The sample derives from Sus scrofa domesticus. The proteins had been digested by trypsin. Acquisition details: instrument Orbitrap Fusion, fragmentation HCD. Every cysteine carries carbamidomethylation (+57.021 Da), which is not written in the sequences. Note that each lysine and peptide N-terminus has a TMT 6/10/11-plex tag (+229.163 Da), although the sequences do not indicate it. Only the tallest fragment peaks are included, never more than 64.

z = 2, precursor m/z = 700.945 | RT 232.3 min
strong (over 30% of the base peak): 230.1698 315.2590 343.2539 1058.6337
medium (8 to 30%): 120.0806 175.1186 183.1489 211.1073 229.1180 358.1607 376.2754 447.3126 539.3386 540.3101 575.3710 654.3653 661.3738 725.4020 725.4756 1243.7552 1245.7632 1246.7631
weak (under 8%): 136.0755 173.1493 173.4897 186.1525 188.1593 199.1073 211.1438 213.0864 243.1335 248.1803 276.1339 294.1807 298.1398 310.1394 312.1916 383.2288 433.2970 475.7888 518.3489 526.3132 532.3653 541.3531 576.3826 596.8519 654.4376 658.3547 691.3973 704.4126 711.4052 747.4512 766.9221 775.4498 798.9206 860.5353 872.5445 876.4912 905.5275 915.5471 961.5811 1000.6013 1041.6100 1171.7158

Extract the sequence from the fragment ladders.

At charge 2+, a precursor m/z of 700.945 gives a neutral mass of 1399.875 Da.

Reading from the C-terminal end, the y series starts at water plus a proton (19.018):
y1 175.1186: +156.1008 = R
y 747.4512: +572.3326 = an unassigned stretch
y 860.5353: +113.0841 = L/I
y 961.5811: +101.0458 = T
y 1058.6337: +97.0526 = P
MH+ exceeds the last y ion by 342.25, corresponding to L/I with the terminal +229.16

In the b series, reading runs from the N-terminus and begins at a proton (1.007):
b1 343.2539: +342.2466 = L/I with the terminal +229.16
b3 541.3531: +198.0992 = a gap that could be P + T
b4 654.4376: +113.0845 = L/I
b5 725.4756: +71.0380 = A
b6 872.5445: +147.0689 = F
b7 1000.6013: +128.0568 = Q
From the final b ion to the whole peptide (MH+ minus water): 382.27 = an unassigned stretch

The complement of y 175.1186 lies 226.17 from b 1000.6013: maybe L/I + L/I

Together the steps give LPTLAFQ<gap 226.17>R, with each open stretch written as its mass. Any L could be I.

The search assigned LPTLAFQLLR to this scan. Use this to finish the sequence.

LL weighs 226.168, for the gap of 226.17.
Total: 1399.875 Da calculated, 1399.875 Da from the precursor.

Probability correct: 99%
Assigned peaks:
* 120.0806 = imm F
* 175.1186 = y1
* 230.1698 = whole tag
* 294.1807 = int PTL-H2O
* 312.1916 = int PTL
* 315.2590 = a1
* 343.2539 = b1
* 383.2288 = int PTLA
* 541.3531 = b3
* 654.4376 = b4
* 658.3547 = int PTLAFQ
* 725.4756 = b5
* 747.4512 = y6
* 860.5353 = y7
* 872.5445 = b6
* 961.5811 = y8
* 1000.6013 = b7
* 1041.6100 = y9-NH3
* 1058.6337 = y9